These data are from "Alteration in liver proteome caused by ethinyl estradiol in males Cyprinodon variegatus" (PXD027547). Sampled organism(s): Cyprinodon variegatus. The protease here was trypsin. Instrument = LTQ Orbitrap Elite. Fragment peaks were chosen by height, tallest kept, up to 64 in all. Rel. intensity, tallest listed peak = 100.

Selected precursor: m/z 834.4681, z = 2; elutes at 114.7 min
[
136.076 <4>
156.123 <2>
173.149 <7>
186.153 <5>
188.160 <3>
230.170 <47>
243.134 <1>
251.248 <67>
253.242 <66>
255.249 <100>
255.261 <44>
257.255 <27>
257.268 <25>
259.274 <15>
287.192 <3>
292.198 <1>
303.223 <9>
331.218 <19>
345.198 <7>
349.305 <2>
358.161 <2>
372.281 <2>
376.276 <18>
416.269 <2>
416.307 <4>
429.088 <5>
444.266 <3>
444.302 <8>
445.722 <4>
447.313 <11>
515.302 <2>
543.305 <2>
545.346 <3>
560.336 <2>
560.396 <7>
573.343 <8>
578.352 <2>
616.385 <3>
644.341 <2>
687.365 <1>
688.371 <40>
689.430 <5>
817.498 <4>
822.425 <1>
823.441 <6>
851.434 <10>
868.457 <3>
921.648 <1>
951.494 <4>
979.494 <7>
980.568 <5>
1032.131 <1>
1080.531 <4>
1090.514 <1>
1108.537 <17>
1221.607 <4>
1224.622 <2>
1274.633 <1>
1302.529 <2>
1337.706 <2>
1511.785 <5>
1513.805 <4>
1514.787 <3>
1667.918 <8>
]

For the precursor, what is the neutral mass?
Take the m/z, subtract 1.00728, multiply what remains by 2, and you get 1666.922 Da.

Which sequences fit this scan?
[TMT6plex]-TLEDYQELAK[TMT6plex]
Reliability: confident

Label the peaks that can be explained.
tag ion 230.170
b(4) 688.371
b(1) 331.218
y(1) 376.276
b(7) 1108.537
y(2) 447.313
b(5) 851.434
a(1) 303.223
b(3) 573.343
b(2) 444.302
prec 1667.918
y(3) 560.396
b(6) 979.494
a(5) 823.441
y(6) 980.568
imm Y 136.076
y(5) 817.498
a(2) 416.307
a(6) 951.494
a(3) 545.346
y(8) 1224.622
y(9) 1337.706
int LED 358.161

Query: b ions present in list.
b1, b2, b3, b4, b5, b6 and b7.

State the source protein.
Hexose-6-phosphate dehydrogenase (glucose 1-dehydrogenase) (A0A3Q2CHZ9), residues 118 to 127.